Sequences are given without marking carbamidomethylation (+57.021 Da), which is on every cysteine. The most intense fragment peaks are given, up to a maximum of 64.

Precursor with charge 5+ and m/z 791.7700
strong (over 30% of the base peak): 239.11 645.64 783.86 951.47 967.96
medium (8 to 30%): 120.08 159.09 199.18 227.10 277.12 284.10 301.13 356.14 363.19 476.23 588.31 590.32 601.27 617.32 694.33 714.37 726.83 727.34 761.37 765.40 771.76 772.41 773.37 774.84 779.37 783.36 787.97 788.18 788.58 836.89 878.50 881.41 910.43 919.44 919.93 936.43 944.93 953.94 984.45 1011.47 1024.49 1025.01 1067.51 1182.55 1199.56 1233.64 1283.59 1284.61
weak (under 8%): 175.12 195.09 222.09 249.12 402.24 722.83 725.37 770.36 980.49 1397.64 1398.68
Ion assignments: y1 at 175.12; y3 at 402.24; y5 at 588.31; y6 at 725.37; y6++ at 363.19; y8 at 951.47; y8++ at 476.23; y11 at 1284.61; y16++ at 919.44; y17++ at 967.96; y17+++ at 645.64; y18++ at 1024.49; y20+++ at 761.37; b2 at 239.11; b11++ at 601.27; b13++ at 694.33; b14++ at 722.83; b15++ at 779.37; b16++ at 836.89; b17++ at 910.43; b18++ at 953.94; b15-H2O++ at 770.36; b18-H2O++ at 944.93; prec-H2O^5 at 787.97; prec-NH3^5 at 788.18; int(PE) at 227.10; imm F at 120.08
Match: THSDSKPYGPMSVGLDFSLPGMEHVYGIPEHADNLR picked at isotope +1
How sure: very likely, 90%
Modified residues: none
Formula: C174H261N47O55S2
Calculated mass: 3952.8513 Da
Intensity explained: 51%
Species: Homo sapiens

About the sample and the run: Source organism: Homo sapiens. Peptides were generated by digestion with trypsin. Fragmented using HCD.